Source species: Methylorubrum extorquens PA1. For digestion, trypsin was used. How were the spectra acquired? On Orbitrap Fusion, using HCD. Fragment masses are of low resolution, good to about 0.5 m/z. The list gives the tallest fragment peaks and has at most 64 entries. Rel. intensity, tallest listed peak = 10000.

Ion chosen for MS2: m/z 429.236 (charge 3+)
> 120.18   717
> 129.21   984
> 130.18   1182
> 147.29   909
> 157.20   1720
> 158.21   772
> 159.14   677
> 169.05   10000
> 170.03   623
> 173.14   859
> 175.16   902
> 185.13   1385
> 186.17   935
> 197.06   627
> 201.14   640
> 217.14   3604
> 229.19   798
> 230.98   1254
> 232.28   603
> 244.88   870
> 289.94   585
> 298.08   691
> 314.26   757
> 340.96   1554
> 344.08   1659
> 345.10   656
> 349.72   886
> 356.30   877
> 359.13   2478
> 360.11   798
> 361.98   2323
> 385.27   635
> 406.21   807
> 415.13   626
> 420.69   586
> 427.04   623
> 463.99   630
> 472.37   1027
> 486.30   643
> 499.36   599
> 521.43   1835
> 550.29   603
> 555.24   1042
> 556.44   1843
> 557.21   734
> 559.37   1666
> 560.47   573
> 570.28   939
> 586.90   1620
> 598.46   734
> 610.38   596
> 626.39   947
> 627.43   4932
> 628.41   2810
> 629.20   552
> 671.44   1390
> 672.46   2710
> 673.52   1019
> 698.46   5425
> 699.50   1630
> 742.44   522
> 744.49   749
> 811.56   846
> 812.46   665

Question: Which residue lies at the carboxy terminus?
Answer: It is lysine (K).

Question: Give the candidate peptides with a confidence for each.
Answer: LMDDLAAGRPVK
P(correct): 99%

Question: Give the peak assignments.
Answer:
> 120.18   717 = unassigned
> 129.21   984 = y1-H2O
> 130.18   1182 = y1-NH3
> 147.29   909 = y1
> 157.20   1720 = unassigned
> 158.21   772 = unassigned
> 159.14   677 = unassigned
> 169.05   10000 = unassigned
> 170.03   623 = unassigned
> 173.14   859 = unassigned
> 175.16   902 = unassigned
> 185.13   1385 = unassigned
> 186.17   935 = unassigned
> 197.06   627 = unassigned
> 201.14   640 = unassigned
> 217.14   3604 = a2
> 229.19   798 = y2-NH3
> 230.98   1254 = unassigned
> 232.28   603 = unassigned
> 244.88   870 = unassigned
> 289.94   585 = unassigned
> 298.08   691 = unassigned
> 314.26   757 = y6^2
> 340.96   1554 = unassigned
> 344.08   1659 = unassigned
> 345.10   656 = unassigned
> 349.72   886 = y7^2
> 356.30   877 = unassigned
> 359.13   2478 = unassigned
> 360.11   798 = unassigned
> 361.98   2323 = unassigned
> 385.27   635 = unassigned
> 406.21   807 = y8^2
> 415.13   626 = unassigned
> 420.69   586 = unassigned
> 427.04   623 = unassigned
> 463.99   630 = unassigned
> 472.37   1027 = b9^2
> 486.30   643 = unassigned
> 499.36   599 = y4
> 521.43   1835 = unassigned
> 550.29   603 = unassigned
> 555.24   1042 = unassigned
> 556.44   1843 = y5
> 557.21   734 = unassigned
> 559.37   1666 = unassigned
> 560.47   573 = unassigned
> 570.28   939 = b11^2 or b5-H2O
> 586.90   1620 = y11^2
> 598.46   734 = unassigned
> 610.38   596 = unassigned
> 626.39   947 = unassigned
> 627.43   4932 = y6
> 628.41   2810 = unassigned
> 629.20   552 = unassigned
> 671.44   1390 = unassigned
> 672.46   2710 = unassigned
> 673.52   1019 = unassigned
> 698.46   5425 = y7
> 699.50   1630 = y7 iso1
> 742.44   522 = unassigned
> 744.49   749 = unassigned
> 811.56   846 = y8
> 812.46   665 = unassigned

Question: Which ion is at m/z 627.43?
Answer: m/z 627.43 corresponds to y6, i.e. the last 6 residues (AGRPVK), charge 1+.

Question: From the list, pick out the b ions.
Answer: b9.